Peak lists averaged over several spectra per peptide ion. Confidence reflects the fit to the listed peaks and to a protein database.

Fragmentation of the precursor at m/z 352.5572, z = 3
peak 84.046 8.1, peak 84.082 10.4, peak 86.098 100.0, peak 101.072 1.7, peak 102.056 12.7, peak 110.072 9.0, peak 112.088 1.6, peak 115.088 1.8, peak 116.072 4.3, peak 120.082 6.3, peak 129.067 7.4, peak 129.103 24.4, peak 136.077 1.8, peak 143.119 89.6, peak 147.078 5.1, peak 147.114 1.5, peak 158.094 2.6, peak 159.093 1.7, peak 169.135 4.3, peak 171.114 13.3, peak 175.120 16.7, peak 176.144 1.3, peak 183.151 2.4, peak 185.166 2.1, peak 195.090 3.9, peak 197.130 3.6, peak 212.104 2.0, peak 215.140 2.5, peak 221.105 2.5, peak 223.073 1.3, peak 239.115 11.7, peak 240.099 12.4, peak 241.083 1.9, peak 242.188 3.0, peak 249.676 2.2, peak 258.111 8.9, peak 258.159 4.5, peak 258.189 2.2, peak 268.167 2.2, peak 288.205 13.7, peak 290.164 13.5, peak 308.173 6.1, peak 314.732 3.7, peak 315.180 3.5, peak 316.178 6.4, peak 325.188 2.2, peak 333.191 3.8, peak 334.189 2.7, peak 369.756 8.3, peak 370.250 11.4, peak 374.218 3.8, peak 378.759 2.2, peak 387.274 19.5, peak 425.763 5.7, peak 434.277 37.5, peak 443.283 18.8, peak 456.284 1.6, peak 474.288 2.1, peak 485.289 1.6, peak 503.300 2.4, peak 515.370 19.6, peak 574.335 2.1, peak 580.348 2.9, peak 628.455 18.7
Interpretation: GLEQLKVIR (99%)
Monoisotopic mass: 1054.6499 Da | Bond coverage: 7 of 8 | Protein: Succinate dehydrogenase flavoprotein subunit (sdhA, P0AC41) | Residues whose order the peaks leave open: G1-L2
Fragment assignments: 86.098 = immonium L/I | 143.119 = a_2 | 434.277 = y_7-H2O++ | 515.370 = y_4 | 387.274 = y_3 | 443.283 = y_7++ | 628.455 = y_5 | 175.120 = y_1 | 288.205 = y_2 | 171.114 = b_2 | 102.056 = immonium E | 240.099 = int. EQ-H2O | 370.250 = y_3-NH3 | 84.082 = immonium K-NH3 | 258.111 = int. EQ | 84.046 = immonium E-H2O | 314.732 = y_5++ | 242.188 = int. LK | 158.094 = y_1-NH3 | 378.759 = y_6++ | 249.676 = y_4-NH3++ | 258.189 = y_4++ | 101.072 = immonium Q | 112.088 = immonium R-NH3

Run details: The sample is from Escherichia coli. For these spectra the fragmentation method was HCD.